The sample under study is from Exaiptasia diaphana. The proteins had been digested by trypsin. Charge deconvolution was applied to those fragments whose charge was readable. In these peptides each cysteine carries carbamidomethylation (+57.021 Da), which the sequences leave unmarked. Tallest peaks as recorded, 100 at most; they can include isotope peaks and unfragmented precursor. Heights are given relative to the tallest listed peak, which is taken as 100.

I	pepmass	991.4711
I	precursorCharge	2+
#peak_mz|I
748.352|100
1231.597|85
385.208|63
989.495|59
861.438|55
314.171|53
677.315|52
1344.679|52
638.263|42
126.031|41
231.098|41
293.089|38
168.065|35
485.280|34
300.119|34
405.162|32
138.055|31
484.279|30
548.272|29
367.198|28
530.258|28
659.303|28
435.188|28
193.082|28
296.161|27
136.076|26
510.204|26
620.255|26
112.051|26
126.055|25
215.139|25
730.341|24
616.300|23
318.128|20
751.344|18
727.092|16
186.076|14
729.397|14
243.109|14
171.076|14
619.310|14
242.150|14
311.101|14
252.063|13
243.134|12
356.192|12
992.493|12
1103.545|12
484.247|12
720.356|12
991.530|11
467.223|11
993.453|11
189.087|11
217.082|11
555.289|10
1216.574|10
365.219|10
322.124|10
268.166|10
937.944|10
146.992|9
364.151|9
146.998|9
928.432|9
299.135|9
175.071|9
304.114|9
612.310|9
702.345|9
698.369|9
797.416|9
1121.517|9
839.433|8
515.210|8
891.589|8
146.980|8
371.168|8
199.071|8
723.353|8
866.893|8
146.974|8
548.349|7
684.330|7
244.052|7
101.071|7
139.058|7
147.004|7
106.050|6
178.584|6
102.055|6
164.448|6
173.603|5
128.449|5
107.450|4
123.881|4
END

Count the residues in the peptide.
18 residues.

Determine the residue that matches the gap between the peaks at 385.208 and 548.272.
That is a gap of 163.064, so it matches tyrosine (Y) (residue mass 163.063).

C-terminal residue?
S = serine.

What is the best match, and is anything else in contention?
ELAAYEALQNQIQSTESS
Confidence: near certain

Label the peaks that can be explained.
ion	m/z
imm(Q)	101.07
a1	102.06
y1	106.05
imm(Y)	136.08
internal-ST-18	171.08
y2-18	175.07
internal-ST	189.09
y2	193.08
internal-ES-18	199.07
a2	215.14
internal-ES	217.08
internal-TE	231.10
internal-LQ	242.15
internal-QN	243.11
b2	243.13
b3-18	296.16
internal-STE-18	300.12
y3-18	304.11
b3	314.17
internal-STE	318.13
y3	322.12
internal-LQN	356.19
internal-AYE	364.15
b4-18	367.20
internal-QNQ	371.17
b4	385.21
y4-18	405.16
internal-AAYE	435.19
y5	510.20
b5-18	530.26
b5	548.27
y6-18	620.26
y6	638.26
b6-18	659.30
b6	677.32
a7	720.36
b7-18	730.34
b7	748.35
y7	751.34
b8	861.44
b9	989.50
y9	993.45
b10	1103.55
y10	1121.52
y11-18	1216.57
b11	1231.60
b12	1344.68

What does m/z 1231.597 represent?
The annotation at m/z 1231.597 is b11, which stands for the first 11 residues (ELAAYEALQNQ), charge 1+.